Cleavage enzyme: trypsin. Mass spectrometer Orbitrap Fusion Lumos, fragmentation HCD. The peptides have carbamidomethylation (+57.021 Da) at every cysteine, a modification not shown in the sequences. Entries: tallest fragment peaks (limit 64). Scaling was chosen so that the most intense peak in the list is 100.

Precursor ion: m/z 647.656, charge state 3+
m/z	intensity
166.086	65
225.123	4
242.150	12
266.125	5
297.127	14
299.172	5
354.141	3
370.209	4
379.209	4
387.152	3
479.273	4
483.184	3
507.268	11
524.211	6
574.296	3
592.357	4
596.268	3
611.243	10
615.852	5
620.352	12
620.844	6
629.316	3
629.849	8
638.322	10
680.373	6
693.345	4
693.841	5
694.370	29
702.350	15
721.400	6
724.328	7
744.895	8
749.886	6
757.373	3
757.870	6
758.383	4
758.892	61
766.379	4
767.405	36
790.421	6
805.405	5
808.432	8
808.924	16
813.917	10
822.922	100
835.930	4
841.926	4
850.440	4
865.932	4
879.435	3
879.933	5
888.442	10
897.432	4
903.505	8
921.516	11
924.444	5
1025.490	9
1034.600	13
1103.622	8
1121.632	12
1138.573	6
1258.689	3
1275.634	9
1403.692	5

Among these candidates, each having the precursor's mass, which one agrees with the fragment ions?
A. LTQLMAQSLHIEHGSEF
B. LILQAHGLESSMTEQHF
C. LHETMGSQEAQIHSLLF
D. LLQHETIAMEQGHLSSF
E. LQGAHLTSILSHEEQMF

Answer: E
Matches among the b and y ions: 2 for A, 2 for B, 2 for C, 2 for D and 18 for E.

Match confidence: 0.99
Assigned peaks: b15^2+ = 822.922 | y1 = 166.086 | b14^2+ = 758.892 | b13^2+ = 694.370 | y2 = 297.127 | b10 = 1034.600 | b6 = 620.352 | b2 = 242.150 | b11 = 1121.632 | b5 = 507.268 | b9 = 921.516 | b15-18^2+ = 813.917 | b16^2+ = 888.442 | b8 = 808.432 | b11-18 = 1103.622 | b9-18 = 903.505 | b12^2+ = 629.849 | b12-18^2+ = 620.844 | b14-18^2+ = 749.886 | b7 = 721.400 | b8-18 = 790.421 | HEEQ internal = 524.211 | b3 = 299.172 | GAH internal = 266.125 | b16-17^2+ = 879.933 | b2-17 = 225.123 | a5 = 479.273 | a6 = 592.357 | b4 = 370.209 | GAHL internal = 379.209 | b12 = 1258.689 | SHEE internal = 483.184 | EEQ internal = 387.152 | SHE internal = 354.141 | b16-18^2+ = 879.435